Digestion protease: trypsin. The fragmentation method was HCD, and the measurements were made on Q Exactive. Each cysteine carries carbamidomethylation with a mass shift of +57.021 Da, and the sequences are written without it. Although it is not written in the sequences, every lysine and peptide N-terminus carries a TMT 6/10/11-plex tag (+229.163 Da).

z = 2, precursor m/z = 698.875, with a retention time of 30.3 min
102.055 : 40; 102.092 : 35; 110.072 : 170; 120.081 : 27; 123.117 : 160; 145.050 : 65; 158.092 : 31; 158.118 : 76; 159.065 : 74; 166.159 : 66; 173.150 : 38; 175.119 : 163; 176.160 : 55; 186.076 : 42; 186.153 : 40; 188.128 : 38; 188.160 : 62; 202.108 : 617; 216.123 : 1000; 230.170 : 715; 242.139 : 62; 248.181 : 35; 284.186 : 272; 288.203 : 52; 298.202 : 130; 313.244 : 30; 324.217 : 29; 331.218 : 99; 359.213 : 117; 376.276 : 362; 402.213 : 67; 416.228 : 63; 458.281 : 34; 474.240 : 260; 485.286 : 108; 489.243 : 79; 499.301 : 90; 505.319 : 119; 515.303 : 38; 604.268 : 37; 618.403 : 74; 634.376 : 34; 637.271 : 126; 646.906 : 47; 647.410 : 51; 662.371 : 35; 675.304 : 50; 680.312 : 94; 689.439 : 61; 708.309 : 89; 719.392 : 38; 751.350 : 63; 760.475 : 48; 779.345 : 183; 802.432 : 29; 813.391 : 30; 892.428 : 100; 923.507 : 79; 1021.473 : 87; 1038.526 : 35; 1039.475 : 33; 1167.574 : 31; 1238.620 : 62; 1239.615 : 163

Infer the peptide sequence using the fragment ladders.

The precursor appears at m/z 698.875 with charge 2+; its neutral mass is 1395.735 Da.

y ions, from the C-terminus, starting at water plus a proton (19.018):
y1 376.276: +357.258 = K(+229.16)
y2 505.319: +129.043 = E
y3 618.403: +113.084 = L/I
y4 689.439: +71.036 = A
y5 760.475: +71.036 = A
y6 923.507: +163.032 = M(+31.99)
y7 1038.526: +115.019 = D
Mass difference, last y ion to MH+: 358.22 = E with the terminal +229.16

b ladder as read from the N-terminus, with a proton (1.007) as the base:
b1 359.213: +358.206 = E with the terminal +229.16
b2 474.240: +115.027 = D
b3 637.271: +163.031 = M(+31.99)
b4 708.309: +71.038 = A
b5 779.345: +71.036 = A
b6 892.428: +113.083 = L/I
b7 1021.473: +129.045 = E
Beyond the last b ion, up to the whole peptide (MH+, less water): 357.26 = K(+229.16)

Spectrum assigned to EDM[Dioxidation]AALEK (calc. 1395.732 Da). The mass differences alone cannot distinguish L from I.

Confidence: probable
Fragment matches: y1 376.276 | y2 505.319 | y3 618.403 | y4 689.439 | y5 760.475 | y6 923.507 | y7 1038.526 | b1 359.213 | b2 474.240 | b3 637.271 | b4 708.309 | b5 779.345 | b6 892.428 | b7 1021.473 | a1 331.218 | a4 680.312 | a5 751.350 | Imm-E 102.055 | whole tag 230.170